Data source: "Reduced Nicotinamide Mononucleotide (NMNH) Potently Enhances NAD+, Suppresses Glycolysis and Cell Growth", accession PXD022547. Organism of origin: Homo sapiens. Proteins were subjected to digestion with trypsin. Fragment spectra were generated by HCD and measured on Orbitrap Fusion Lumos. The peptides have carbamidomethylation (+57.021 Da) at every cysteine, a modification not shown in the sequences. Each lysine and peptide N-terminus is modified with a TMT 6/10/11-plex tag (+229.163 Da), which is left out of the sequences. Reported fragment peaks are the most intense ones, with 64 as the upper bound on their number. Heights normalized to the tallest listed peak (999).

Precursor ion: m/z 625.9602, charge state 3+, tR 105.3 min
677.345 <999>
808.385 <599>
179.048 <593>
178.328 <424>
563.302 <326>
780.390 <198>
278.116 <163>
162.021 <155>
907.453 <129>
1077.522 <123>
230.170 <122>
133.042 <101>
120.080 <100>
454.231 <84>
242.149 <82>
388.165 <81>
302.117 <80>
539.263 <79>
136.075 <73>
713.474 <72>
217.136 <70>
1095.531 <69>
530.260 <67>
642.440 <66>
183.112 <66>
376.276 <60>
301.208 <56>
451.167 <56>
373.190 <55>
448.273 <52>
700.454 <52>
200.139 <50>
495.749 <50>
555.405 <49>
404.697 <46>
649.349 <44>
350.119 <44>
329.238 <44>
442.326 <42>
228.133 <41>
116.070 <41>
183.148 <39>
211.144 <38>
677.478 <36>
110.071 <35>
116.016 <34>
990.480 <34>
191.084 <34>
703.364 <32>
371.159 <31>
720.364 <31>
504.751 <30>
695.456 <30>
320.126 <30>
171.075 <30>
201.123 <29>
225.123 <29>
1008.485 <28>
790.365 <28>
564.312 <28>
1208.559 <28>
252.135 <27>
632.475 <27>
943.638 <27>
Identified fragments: 120.080 (immonium F) | 133.042 (immonium C(cam)) | 179.048 (y1) | 183.112 (internal VT-H2O) | 200.139 (internal QV-CO) | 201.123 (internal VT) | 228.133 (internal QV) | 230.170 (whole tag) | 242.149 (internal IQ) | 278.116 (y2) | 301.208 (b1) | 302.117 (internal TSM-H2O) | 320.126 (internal TSM) | 350.119 (internal SMM) | 373.190 (internal MIQ) | 388.165 (y3-H2O) | 448.273 (b2) | 451.167 (internal TSMM) | 563.302 (b3) | 649.349 (a4) | 677.345 (b4) | 780.390 (a5) | 808.385 (b5) | 907.453 (b6) | 990.480 (b7-H2O) | 1077.522 (b8-H2O) | 1095.531 (b8) | 1208.559 (b9-H2O)
Candidate peptides:
- AFDNMVTSMMIQVC, 99%
Modifications: only the fixed ones | Intensity explained: 68% | Protein match: Trafficking protein particle complex subunit 2-like protein (TRAPPC2L, Q9UL33) | Neutral mass: 1874.859 Da | Order not shown by the fragments: T7-S8, M9-Q12